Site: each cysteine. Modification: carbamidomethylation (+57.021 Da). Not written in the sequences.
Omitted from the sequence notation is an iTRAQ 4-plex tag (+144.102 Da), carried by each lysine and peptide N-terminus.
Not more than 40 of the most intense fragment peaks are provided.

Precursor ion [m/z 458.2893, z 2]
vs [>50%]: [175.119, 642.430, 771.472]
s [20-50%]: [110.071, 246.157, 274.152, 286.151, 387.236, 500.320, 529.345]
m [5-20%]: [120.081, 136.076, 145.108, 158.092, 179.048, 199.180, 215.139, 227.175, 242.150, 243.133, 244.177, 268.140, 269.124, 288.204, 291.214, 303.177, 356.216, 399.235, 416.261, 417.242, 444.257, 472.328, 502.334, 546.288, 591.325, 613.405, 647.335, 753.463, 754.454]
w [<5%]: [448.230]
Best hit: ELLIAGR
Confidence: very likely, 95%
Other candidates: none found
PTMs: only the fixed ones
Elemental formula: C38[13C]3H74N11[15N]O11
Monoisotopic mass: 914.5671 Da
From protein: Solute carrier family 5 member 4A (Slc5a4a, Q9ET37)
Residues: 421-427
Organism: Mus musculus
Assigned peaks: 175.119 [y1], 303.177 [y3], 416.261 [y4], 529.345 [y5], 642.430 [y6], 274.152 [b1], 387.236 [b2], 500.320 [b3], 613.405 [b4], 158.092 [y1-NH3], 286.151 [y3-NH3], 399.235 [y4-NH3], 246.157 [a1], 472.328 [a3], 199.180 [internal LL-CO], 227.175 [internal LL], 242.150 [internal IAG], 145.108 [cleaved tag]

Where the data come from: The sample was prepared from Mus musculus. Conditions of this sample: material: sperm; itraq mix: Cmtm4 knockout and wild type. Proteins were subjected to digestion with trypsin. The instrument in this experiment was Q Exactive.